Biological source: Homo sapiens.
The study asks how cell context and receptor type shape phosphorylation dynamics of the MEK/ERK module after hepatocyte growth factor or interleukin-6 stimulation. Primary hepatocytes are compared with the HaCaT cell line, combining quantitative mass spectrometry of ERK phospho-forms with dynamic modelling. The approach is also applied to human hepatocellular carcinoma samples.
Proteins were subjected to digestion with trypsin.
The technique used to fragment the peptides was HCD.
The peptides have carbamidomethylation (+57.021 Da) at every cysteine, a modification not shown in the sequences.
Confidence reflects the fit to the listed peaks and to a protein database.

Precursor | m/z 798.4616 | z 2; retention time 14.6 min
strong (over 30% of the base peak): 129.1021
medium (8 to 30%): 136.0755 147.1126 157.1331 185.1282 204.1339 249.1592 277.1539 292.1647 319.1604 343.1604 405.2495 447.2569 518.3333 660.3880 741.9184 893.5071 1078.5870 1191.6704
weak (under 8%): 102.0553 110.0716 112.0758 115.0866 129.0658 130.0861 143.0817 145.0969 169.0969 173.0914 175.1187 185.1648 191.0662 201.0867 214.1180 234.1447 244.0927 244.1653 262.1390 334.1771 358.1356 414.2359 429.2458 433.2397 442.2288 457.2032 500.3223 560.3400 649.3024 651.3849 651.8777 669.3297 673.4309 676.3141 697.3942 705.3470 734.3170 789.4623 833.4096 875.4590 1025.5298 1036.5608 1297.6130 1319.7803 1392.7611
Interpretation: IYKIGQGYLIKDGK - near certain, 99%
Modified residues: none
Chemical formula: C75H122N18O20
Calculated mass: 1594.9083 Da
Mass error: +0.2 ppm
Backbone bonds with an ion: 10 of 13
From protein: Large ribosomal subunit protein uL3 (RPL3, P39023)
Measured neutral mass: 1594.909 Da
Stretches of unproven order: G5-Q6, G7-L9
Fragment ions:
129.1021: y(1)-H2O
1078.5870: y(10)
660.3880: y(12)(2+)
1191.6704: y(11)
249.1592: a(2)
518.3333: b(4)
447.2569: y(4)
204.1339: y(2)
136.0755: immonium Y
319.1604: y(3)
292.1647: int. YK
405.2495: b(3)
893.5071: y(8)
147.1126: y(1)
741.9184: y(13)(2+)
277.1539: b(2)
560.3400: y(5)
789.4623: parent-H2O(2+)
500.3223: b(4)-H2O
651.8777: y(12)-NH3(2+)
414.2359: int. IKDG
130.0861: y(1)-NH3
651.3849: y(12)-H2O(2+)
334.1771: int. GYL
429.2458: y(4)-H2O